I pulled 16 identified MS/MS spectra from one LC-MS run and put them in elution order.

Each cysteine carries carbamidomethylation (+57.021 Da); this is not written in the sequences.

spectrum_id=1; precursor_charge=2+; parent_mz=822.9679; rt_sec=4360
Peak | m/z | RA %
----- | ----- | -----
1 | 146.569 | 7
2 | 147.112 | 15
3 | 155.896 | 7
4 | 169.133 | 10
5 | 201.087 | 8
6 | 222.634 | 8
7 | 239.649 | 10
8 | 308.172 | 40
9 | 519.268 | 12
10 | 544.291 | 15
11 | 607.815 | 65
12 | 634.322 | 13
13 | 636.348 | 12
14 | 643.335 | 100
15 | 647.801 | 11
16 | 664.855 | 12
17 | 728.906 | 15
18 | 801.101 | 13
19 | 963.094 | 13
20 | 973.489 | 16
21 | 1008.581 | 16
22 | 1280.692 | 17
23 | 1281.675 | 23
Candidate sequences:
* GIHTQVHAELQALVK via the M+1 peak - 0.90
Source protein: ATP synthase subunit delta (atpH, Q6MGM4); Location: 22-36; Organism: Bdellovibrio bacteriovorus
Assignments: y(1) = 147.112 | AE internal = 201.087 | b(3) = 308.172 | b(5)-18 = 519.268 | b(11)^2 = 607.815 | b(12)-18^2 = 634.322 | b(6) = 636.348 | b(12)^2 = 643.335 | y(13)-17^2 = 728.906 | b(9) = 973.489 | y(9) = 1008.581

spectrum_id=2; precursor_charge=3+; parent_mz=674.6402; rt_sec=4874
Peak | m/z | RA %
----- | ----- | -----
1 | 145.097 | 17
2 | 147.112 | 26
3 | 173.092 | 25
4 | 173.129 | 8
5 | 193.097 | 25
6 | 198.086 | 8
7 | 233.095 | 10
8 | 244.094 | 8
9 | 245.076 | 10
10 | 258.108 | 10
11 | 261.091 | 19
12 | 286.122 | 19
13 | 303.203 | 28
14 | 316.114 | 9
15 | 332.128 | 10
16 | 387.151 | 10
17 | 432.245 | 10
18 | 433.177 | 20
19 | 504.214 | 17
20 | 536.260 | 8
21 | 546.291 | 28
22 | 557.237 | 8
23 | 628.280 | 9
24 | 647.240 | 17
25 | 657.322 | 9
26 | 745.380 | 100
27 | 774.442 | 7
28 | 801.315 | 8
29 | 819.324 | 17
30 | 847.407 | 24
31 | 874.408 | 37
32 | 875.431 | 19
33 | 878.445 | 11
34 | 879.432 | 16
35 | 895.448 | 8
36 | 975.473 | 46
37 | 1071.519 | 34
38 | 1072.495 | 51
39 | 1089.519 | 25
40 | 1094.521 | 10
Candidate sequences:
* ATMEAADEINTEAQNEGVK via the M+1 peak - 0.90
Source protein: Uncharacterized protein (B9G79_12180, A0A1Z3N9W3); Location: 55-73; Organism: Bdellovibrio bacteriovorus
Assignments: a(2) = 145.097 | y(1) = 147.112 | b(2) = 173.092 | TM internal = 233.095 | NE internal = 244.094 | DE internal = 245.076 | AAD internal = 258.108 | ME internal = 261.091 | b(3)-18 = 286.122 | y(3) = 303.203 | ADE internal = 316.114 | MEA internal = 332.128 | EAAD internal = 387.151 | y(4) = 432.245 | b(4) = 433.177 | b(5) = 504.214 | y(10)-18^2 = 536.260 | y(5) = 546.291 | b(6)-18 = 557.237 | y(6)-17 = 657.322 | y(7) = 745.380 | b(8)-18 = 801.315 | b(8) = 819.324 | y(9) = 975.473 | y(10)-18 = 1071.519 | y(10)-17 = 1072.495 | y(10) = 1089.519

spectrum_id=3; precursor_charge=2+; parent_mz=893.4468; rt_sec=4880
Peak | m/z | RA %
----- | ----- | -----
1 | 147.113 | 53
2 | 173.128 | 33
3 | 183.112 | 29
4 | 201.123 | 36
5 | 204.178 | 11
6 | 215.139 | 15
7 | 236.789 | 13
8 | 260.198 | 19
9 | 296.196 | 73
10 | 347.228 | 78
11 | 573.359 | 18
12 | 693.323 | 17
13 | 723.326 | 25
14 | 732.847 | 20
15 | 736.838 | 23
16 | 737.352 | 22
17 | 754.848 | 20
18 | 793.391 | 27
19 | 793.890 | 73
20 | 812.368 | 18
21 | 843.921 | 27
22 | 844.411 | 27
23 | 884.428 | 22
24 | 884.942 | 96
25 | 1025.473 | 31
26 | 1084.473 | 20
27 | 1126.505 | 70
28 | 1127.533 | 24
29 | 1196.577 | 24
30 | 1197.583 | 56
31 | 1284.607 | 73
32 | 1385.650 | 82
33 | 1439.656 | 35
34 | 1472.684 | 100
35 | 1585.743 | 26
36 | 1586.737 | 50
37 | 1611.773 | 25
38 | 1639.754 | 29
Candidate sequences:
* VTLSTSATANVENESLK and a sodium ion in place of a proton (+21.982 Da), position not fixed by the fragments - 0.90
Source protein: Chalcone isomerase domain-containing protein (Bd1761, Q6MM80); Location: 53-69; Organism: Bdellovibrio bacteriovorus
Assignments: y(1) = 147.113 | a(2) = 173.128 | b(2)-18 = 183.112 | b(2) = 201.123 | TL internal = 215.139 | y(2) = 260.198 | b(3)-18 = 296.196 | y(3) = 347.228 | y(13)^2 = 693.323 | y(6)-18 = 723.326 | y(14)^2 = 736.838 | y(15)^2 = 793.391 | y(16)^2 = 843.921 | prec-18^2 = 884.428 | prec-17^2 = 884.942 | y(9) = 1025.473 | b(12) = 1196.577 | y(11) = 1197.583 | y(12) = 1284.607 | y(13) = 1385.650 | b(14) = 1439.656 | y(14) = 1472.684 | y(15) = 1585.743 | a(16) = 1611.773 | b(16) = 1639.754

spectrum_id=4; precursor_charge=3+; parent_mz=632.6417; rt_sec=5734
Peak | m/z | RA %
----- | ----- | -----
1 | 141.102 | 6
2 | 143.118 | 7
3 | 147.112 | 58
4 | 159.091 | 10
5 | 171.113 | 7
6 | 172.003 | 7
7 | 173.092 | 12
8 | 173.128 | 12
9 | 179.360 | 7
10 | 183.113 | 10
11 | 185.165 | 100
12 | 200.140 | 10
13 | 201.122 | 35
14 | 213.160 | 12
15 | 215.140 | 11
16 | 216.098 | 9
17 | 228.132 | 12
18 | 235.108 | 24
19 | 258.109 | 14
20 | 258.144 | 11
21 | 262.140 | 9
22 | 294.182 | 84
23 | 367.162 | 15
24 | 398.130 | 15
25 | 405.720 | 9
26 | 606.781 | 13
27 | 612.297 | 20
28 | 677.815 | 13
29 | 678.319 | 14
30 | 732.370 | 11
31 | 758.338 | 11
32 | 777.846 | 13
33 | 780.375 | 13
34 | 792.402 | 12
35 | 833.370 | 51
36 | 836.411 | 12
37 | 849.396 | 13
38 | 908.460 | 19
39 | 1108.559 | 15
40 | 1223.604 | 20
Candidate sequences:
* VIQEAMDAEKEELDFK via the M+1 peak - 0.99
Source protein: Putative N6-adenine-specific DNA methylase (Bd0946, Q6MPB2); Location: 239-254; Organism: Bdellovibrio bacteriovorus
Assignments: y(1) = 147.112 | a(2) = 185.165 | b(2) = 213.160 | QE internal = 258.109 | EK internal = 258.144 | y(2) = 294.182 | y(10)^2 = 612.297 | y(11)^2 = 677.815 | b(12)-18^2 = 678.319 | y(13)^2 = 777.846 | y(6) = 780.375 | y(14)-17^2 = 833.370 | y(7) = 908.460 | y(9) = 1108.559

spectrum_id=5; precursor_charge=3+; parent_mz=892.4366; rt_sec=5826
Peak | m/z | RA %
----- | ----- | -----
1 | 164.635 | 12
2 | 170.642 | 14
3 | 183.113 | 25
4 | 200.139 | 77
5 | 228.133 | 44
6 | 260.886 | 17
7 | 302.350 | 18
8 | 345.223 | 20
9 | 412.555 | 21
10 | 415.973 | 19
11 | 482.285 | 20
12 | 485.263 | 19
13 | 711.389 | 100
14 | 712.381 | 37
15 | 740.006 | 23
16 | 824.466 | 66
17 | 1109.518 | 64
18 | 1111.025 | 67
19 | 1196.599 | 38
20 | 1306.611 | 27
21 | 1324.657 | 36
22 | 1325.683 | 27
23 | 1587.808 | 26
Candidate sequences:
* QVVEPM[Oxidation]GVACYVQDEQLGTAHAVR via the M+2 peak - 0.90
Source protein: Bifunctional protein GlmU (glmU, Q6MHV9); Location: 59-82; Organism: Bdellovibrio bacteriovorus
Assignments: a(2) = 200.139 | b(2) = 228.133 | y(3) = 345.223 | y(4) = 482.285 | y(7) = 711.389 | y(8) = 824.466 | y(20)^2 = 1109.518 | y(11) = 1196.599 | y(12) = 1324.657

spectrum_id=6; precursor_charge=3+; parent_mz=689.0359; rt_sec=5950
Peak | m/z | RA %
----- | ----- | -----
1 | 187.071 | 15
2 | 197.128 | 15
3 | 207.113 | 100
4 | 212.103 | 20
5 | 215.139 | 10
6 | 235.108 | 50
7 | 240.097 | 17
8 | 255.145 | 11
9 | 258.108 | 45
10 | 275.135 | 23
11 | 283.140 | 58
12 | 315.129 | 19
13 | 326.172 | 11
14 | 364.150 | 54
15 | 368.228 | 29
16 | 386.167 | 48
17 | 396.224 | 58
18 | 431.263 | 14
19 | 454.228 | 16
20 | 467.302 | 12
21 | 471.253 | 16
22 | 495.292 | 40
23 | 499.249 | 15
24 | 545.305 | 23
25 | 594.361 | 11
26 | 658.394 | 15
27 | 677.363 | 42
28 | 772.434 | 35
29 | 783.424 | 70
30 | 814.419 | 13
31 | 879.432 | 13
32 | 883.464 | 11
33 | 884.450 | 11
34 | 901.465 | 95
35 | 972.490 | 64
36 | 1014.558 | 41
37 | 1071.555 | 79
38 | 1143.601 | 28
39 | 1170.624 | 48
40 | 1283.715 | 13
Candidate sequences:
* AGEQIPGGALVVASHPEYIR via the M+1 peak - 0.99
Source protein: Xaa-Pro aminopeptidase (B9G79_17310, A0A1Z3NCK7); Location: 19-38; Organism: Bdellovibrio bacteriovorus
Assignments: GE internal = 187.071 | PGG internal = 212.103 | b(3)-18 = 240.097 | b(3) = 258.108 | PGGA internal = 283.140 | GEQ internal = 315.129 | b(4) = 386.167 | QIPG internal = 396.224 | a(5) = 471.253 | PGGALV internal = 495.292 | b(5) = 499.249 | y(5) = 677.363 | y(15)^2 = 783.424 | y(6) = 814.419 | y(8) = 972.490 | y(9) = 1071.555 | y(10) = 1170.624 | y(11) = 1283.715

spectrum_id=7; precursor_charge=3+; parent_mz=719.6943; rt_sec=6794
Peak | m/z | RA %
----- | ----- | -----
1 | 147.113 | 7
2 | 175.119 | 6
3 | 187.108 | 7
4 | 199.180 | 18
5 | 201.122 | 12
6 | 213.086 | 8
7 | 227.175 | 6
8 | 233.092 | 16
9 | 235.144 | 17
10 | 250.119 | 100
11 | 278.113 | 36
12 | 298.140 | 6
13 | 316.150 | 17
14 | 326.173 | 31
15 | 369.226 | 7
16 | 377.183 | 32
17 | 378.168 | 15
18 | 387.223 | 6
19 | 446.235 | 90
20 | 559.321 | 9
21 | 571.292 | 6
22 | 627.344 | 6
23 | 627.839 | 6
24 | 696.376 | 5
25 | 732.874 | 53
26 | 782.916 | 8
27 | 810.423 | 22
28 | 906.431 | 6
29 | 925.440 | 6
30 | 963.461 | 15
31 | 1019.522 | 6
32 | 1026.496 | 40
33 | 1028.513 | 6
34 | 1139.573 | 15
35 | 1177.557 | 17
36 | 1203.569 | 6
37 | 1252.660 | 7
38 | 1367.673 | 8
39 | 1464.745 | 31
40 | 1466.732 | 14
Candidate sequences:
* NYVTDVPDLITDNHIPSSR via the M+1 peak - 0.99
Source protein: Serine aminopeptidase S33 domain-containing protein (B9G79_14105, A0A1Z3NB02); Location: 317-335; Organism: Bdellovibrio bacteriovorus
Assignments: y(1) = 175.119 | LI-28 internal = 199.180 | VT internal = 201.122 | PD internal = 213.086 | LI internal = 227.175 | a(2) = 250.119 | b(2) = 278.113 | VTD-18 internal = 298.140 | VTD internal = 316.150 | PDL internal = 326.173 | b(3) = 377.183 | y(4) = 446.235 | y(5) = 559.321 | y(6) = 696.376 | y(13)^2 = 732.874 | y(7) = 810.423 | y(8) = 925.440 | y(9) = 1026.496 | y(10) = 1139.573 | y(11) = 1252.660 | y(12) = 1367.673 | y(13) = 1464.745

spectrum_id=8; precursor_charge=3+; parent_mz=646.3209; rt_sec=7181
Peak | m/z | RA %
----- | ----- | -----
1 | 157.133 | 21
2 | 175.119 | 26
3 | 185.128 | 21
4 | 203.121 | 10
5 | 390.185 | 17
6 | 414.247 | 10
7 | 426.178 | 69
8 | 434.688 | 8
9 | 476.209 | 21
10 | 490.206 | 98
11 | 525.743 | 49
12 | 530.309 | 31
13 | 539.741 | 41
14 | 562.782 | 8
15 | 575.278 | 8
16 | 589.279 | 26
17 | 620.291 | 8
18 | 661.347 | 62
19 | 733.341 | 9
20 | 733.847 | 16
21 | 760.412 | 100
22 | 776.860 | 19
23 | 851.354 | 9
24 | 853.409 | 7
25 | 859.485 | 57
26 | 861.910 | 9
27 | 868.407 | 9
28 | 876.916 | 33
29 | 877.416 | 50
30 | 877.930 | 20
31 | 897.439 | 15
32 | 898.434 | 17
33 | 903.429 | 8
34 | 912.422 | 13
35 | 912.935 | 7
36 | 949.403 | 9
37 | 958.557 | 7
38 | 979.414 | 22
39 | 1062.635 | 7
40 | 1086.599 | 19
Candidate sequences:
* IASLSPEDQVVVMQNLR plus a calcium ion in place of two protons (+37.947 Da), site not determined - 0.90
Source protein: Iron-containing redox enzyme family protein (Bd2464, Q6MKD5); Location: 174-190; Organism: Bdellovibrio bacteriovorus
Assignments: a(2) = 157.133 | y(1) = 175.119 | b(2) = 185.128 | y(4) = 530.309 | y(10)^2 = 620.291 | y(5) = 661.347 | y(12)^2 = 733.341 | y(6) = 760.412 | y(13)^2 = 776.860 | b(8) = 851.354 | y(7) = 859.485 | y(15)-17^2 = 868.407 | y(15)^2 = 876.916 | y(15)^2 M+1 = 877.416 | y(16)-18^2 = 903.429 | y(16)^2 = 912.422 | y(8) = 958.557 | b(9) = 979.414 | y(9) = 1086.599

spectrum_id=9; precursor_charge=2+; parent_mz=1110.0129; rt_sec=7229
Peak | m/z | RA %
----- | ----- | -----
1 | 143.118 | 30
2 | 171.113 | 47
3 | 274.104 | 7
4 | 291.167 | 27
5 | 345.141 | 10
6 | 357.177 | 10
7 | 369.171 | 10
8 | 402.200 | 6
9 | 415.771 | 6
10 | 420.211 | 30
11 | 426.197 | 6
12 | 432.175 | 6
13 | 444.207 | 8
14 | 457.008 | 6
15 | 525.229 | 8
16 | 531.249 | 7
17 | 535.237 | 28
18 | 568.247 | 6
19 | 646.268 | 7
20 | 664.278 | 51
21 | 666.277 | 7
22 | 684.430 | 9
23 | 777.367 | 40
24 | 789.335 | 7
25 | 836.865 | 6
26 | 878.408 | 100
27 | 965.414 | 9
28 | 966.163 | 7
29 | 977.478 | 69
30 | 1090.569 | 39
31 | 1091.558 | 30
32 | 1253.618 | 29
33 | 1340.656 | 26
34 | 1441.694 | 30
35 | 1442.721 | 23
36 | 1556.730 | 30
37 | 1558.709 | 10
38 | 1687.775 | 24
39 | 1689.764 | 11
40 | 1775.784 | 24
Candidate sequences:
* AVADSSMDTSYIVTIEDEGSK via the M+1 peak - 0.99
Source protein: General secretory pathway protein K (Bd1587, Q6MMN9); Location: 101-121; Organism: Bdellovibrio bacteriovorus
Assignments: a(2) = 143.118 | b(2) = 171.113 | ADS internal = 274.104 | y(3) = 291.167 | b(4) = 357.177 | y(4)-18 = 402.200 | y(4) = 420.211 | b(5)-18 = 426.197 | b(5) = 444.207 | y(5) = 535.237 | y(6)-18 = 646.268 | y(6) = 664.278 | y(7) = 777.367 | y(8) = 878.408 | y(9) = 977.478 | y(10) = 1090.569 | y(11) = 1253.618 | y(12) = 1340.656 | y(13) = 1441.694 | y(14) = 1556.730 | y(15) = 1687.775

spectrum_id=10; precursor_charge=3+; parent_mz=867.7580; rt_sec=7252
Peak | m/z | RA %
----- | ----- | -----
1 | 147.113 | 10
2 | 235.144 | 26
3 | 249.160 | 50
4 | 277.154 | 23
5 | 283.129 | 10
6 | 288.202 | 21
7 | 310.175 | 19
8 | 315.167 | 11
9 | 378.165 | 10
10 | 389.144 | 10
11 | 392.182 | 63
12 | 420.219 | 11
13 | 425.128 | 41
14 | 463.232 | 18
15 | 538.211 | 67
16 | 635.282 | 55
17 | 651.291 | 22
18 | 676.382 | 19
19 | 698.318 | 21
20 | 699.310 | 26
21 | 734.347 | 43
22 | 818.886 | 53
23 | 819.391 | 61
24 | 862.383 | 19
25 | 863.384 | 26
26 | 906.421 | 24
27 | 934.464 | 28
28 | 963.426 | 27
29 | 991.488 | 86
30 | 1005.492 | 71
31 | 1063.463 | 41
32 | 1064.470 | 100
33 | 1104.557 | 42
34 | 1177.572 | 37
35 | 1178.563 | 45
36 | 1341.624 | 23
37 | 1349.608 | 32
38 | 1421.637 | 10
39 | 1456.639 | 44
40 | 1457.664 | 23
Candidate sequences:
* AVEEKADYVVFN[Deamidated]GSVGSLVGDNAMK via the M+1 peak - 0.90
Source protein: Copper-containing nitrite reductase (B9G79_06270, A0A1Z3N6X4); Location: 208-232; Organism: Bdellovibrio bacteriovorus
Assignments: y(1) = 147.113 | KAD internal = 315.167 | DYV internal = 378.165 | y(4) = 463.232 | y(6) = 635.282 | y(7) = 734.347 | b(8) = 906.421 | y(9) = 934.464 | y(10) = 991.488 | b(9) = 1005.492 | b(10) = 1104.557

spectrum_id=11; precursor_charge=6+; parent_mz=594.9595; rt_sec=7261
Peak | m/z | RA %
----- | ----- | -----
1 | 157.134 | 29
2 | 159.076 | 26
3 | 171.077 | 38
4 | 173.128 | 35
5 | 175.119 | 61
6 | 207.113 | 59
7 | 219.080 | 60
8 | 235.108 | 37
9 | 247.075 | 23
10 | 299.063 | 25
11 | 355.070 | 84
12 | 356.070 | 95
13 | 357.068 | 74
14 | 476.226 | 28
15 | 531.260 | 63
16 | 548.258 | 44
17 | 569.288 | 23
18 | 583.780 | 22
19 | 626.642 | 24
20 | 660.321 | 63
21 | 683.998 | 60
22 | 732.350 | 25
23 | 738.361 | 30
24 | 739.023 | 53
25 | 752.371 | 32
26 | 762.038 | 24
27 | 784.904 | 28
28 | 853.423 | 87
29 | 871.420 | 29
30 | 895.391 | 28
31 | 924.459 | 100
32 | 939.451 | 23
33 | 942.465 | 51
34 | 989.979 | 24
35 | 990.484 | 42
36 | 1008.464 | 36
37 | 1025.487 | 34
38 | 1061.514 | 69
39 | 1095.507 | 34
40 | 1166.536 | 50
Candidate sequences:
* ASLDGQHSIEGALAYATGDHSGLHIHATYLWDR via the M+2 peak - 0.99
Source protein: Outer membrane protein beta-barrel domain-containing protein (B9G79_10460, A0A1Z3NDE6); Location: 27-59; Organism: Bdellovibrio bacteriovorus
Assignments: b(2) = 159.076 | y(1) = 175.119 | AY-28 internal = 207.113 | AY internal = 235.108 | y(3) = 476.226 | y(8)^2 = 531.260 | b(11)^2 = 548.258 | y(14)^3 = 569.288 | b(12)^2 = 583.780 | y(16)^3 = 626.642 | y(17)^3 = 660.321 | y(18)^3 = 683.998 | y(19)^3 = 738.361 | y(5) = 752.371 | y(20)^3 = 762.038 | y(13)^2 = 784.904 | y(6) = 853.423 | y(7) = 924.459 | y(16)^2 = 939.451 | y(17)^2 = 989.979 | y(17)^2 M+1 = 990.484 | y(18)^2 = 1025.487 | y(8) = 1061.514 | b(11) = 1095.507 | b(12) = 1166.536

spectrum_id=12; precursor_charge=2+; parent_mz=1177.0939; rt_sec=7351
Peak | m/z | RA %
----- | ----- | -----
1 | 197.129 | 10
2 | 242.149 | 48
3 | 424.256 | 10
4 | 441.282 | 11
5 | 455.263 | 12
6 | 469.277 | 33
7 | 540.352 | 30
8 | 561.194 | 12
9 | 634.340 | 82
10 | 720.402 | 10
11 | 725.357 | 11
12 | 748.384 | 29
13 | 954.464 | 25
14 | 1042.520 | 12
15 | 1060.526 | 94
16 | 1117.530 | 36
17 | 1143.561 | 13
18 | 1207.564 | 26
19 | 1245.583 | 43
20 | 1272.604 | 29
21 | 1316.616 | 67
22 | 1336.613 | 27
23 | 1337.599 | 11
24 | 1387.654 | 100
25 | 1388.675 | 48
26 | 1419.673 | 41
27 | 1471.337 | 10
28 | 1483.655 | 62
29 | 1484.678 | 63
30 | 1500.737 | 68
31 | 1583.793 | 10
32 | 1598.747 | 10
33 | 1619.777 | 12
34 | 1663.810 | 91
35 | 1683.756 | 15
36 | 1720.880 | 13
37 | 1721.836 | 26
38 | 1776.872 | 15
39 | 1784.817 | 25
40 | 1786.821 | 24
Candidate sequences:
* AAVLGGVTSIFEM[Oxidation]PNTNPSTTTK via the M+1 peak - 0.90
Source protein: Dihydroorotase (B9G79_05850, A0A1Z3N6M5); Location: 89-111; Organism: Bdellovibrio bacteriovorus
Assignments: b(3) = 242.149 | a(6) = 441.282 | b(6) = 469.277 | y(6) = 634.340 | y(7) = 748.384 | y(10)-18 = 1042.520 | y(10) = 1060.526 | y(11)-64 = 1143.561 | y(11) = 1207.564 | y(12)-64 = 1272.604 | y(12) = 1336.613 | y(13)-64 = 1419.673 | y(13) = 1483.655 | y(16) = 1784.817

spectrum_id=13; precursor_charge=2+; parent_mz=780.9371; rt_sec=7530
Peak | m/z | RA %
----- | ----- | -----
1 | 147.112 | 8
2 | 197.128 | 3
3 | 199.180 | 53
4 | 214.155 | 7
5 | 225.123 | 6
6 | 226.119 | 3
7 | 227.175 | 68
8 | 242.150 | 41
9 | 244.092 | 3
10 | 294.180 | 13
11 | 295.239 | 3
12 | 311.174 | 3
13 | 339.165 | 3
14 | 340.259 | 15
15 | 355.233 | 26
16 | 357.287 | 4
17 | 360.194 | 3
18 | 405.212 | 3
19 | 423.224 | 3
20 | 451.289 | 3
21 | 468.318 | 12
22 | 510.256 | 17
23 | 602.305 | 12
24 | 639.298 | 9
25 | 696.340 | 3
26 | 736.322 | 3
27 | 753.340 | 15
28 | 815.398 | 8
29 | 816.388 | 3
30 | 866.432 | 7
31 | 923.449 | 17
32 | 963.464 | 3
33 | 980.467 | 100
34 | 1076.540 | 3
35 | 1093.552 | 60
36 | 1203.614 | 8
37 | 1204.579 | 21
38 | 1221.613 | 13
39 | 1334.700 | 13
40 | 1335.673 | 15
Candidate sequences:
* LLLQLGGLNESEFK - 0.99
Source protein: Asparaginase (B9G79_06840, A0A1Z3N788); Location: 294-307; Organism: Bdellovibrio bacteriovorus
Assignments: y(1) = 147.112 | a(2) = 199.180 | LQ-28 internal = 214.155 | b(2) = 227.175 | LQ internal = 242.150 | NE internal = 244.092 | y(2) = 294.180 | b(3) = 340.259 | LLQ internal = 355.233 | y(3)-18 = 405.212 | y(3) = 423.224 | b(4)-17 = 451.289 | b(4) = 468.318 | y(4) = 510.256 | y(11)-18^2 = 602.305 | y(5) = 639.298 | y(6) = 753.340 | y(7) = 866.432 | y(8) = 923.449 | y(9) = 980.467 | y(10) = 1093.552 | y(11)-17 = 1204.579 | y(11) = 1221.613 | y(12) = 1334.700

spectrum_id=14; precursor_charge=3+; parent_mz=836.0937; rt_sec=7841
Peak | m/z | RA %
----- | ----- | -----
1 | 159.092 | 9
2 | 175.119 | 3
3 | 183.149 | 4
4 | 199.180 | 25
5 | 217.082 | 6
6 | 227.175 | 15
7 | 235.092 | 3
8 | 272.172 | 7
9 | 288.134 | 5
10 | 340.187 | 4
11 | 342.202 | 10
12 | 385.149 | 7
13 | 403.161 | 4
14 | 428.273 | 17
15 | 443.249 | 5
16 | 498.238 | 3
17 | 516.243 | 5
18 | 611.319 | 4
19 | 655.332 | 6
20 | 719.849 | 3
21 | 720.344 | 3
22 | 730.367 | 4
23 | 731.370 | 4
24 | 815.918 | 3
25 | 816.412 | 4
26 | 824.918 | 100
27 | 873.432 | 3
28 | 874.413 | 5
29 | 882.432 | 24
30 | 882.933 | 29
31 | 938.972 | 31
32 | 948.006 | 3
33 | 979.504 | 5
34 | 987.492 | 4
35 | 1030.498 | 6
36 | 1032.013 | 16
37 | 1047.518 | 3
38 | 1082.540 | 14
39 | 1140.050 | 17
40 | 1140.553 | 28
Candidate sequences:
* LLDTWLDPIEYVSTTGSADRPR via the M+1 peak - 0.99
Source protein: Chromosomal replication initiator protein DnaA (dnaA, Q6MRS1); Location: 24-45; Organism: Bdellovibrio bacteriovorus
Assignments: imm(W) = 159.092 | y(1) = 175.119 | a(2) = 199.180 | DT internal = 217.082 | b(2) = 227.175 | y(2) = 272.172 | TW internal = 288.134 | PIE internal = 340.187 | b(3) = 342.202 | DTW-18 internal = 385.149 | DTW internal = 403.161 | y(3) = 428.273 | b(4) = 443.249 | LDTW internal = 516.243 | b(5)-18 = 611.319 | y(12)^2 = 655.332 | y(13)^2 = 719.849 | y(13)^2 M+1 = 720.344 | y(15)-18^2 = 815.918 | y(15)-17^2 = 816.412 | y(15)^2 = 824.918 | y(16)-18^2 = 873.432 | y(16)^2 = 882.432 | y(16)^2 M+1 = 882.933 | y(17)^2 = 938.972 | y(10)-17 = 1030.498 | y(18)^2 = 1032.013 | y(10) = 1047.518 | y(19)^2 = 1082.540 | y(20)^2 = 1140.050 | y(20)^2 M+1 = 1140.553

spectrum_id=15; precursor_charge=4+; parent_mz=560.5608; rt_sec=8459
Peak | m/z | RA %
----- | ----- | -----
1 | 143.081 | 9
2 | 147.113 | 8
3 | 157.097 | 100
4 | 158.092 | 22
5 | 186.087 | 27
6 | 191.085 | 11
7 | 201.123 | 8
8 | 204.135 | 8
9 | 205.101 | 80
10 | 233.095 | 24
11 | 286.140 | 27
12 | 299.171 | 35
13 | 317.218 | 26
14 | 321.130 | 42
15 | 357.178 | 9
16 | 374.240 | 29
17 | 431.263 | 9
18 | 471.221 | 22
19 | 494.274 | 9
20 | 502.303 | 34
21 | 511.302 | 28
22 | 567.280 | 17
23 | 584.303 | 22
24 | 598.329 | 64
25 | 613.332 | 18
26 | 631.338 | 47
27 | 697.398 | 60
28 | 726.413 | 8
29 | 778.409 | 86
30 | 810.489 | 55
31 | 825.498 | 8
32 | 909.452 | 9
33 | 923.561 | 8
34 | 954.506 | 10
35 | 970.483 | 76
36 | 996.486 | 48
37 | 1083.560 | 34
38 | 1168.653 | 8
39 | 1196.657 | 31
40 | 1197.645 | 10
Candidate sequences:
* TMEDILREVDLLLVSHGLGK via the M+1 peak - 0.99
Source protein: Pyruvate kinase (B9G79_08650, A0A1Z3N867); Location: 425-444; Organism: Bdellovibrio bacteriovorus
Assignments: y(1) = 147.113 | y(2) = 204.135 | a(2) = 205.101 | b(2) = 233.095 | y(3) = 317.218 | y(4) = 374.240 | y(5)-17 = 494.274 | y(5) = 511.302 | y(6) = 598.329 | y(7) = 697.398 | y(8) = 810.489 | y(9) = 923.561

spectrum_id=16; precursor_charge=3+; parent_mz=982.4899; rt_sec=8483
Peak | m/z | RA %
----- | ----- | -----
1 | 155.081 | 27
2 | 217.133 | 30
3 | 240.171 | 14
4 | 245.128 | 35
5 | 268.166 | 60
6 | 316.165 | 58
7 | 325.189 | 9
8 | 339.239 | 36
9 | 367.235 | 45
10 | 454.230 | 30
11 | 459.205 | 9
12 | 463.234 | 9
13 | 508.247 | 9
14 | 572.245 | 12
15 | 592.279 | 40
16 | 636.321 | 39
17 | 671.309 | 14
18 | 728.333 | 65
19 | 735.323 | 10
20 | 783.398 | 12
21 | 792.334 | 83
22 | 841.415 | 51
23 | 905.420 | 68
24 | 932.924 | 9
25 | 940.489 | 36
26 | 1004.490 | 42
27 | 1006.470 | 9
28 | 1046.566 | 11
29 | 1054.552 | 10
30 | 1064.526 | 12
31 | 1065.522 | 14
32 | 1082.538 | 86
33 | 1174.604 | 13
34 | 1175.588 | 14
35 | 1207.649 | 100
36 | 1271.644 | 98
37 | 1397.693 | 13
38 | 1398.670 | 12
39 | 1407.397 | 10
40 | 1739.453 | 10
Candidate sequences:
* LTDEPNLEAVPFAFEPGLVIGYYSM[Oxidation]R via the M+1 peak - 0.90
Source protein: Small ribosomal subunit protein uS4B (rpsD2, Q6MIP0); Location: 182-207; Organism: Bdellovibrio bacteriovorus
Assignments: PG internal = 155.081 | PF-28 internal = 217.133 | PF internal = 245.128 | AVP internal = 268.166 | PFA internal = 316.165 | PNL internal = 325.189 | PGLV internal = 367.235 | EPNL internal = 454.230 | b(4) = 459.205 | PFAF internal = 463.234 | y(4) = 572.245 | PFAFE internal = 592.279 | y(11)^2 = 636.321 | y(6)-64 = 728.333 | y(5) = 735.323 | b(7) = 783.398 | y(6) = 792.334 | y(7)-64 = 841.415 | y(7) = 905.420 | y(8)-64 = 940.489 | y(8) = 1004.490 | b(10)-18 = 1064.526 | b(10)-17 = 1065.522 | b(10) = 1082.538 | y(10) = 1174.604 | y(11)-64 = 1207.649 | y(11) = 1271.644 | b(13) = 1397.693

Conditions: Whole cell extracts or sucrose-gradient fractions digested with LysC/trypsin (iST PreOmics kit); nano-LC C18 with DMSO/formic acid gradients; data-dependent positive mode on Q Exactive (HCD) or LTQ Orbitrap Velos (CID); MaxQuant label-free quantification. Sample details: organism: Bdellovibrio bacteriovorus; material: cells; extract: whole cell extract; method: Q Exactive, HCD, 120 min gradient. Protease for the digest: trypsin. Fragmented by HCD.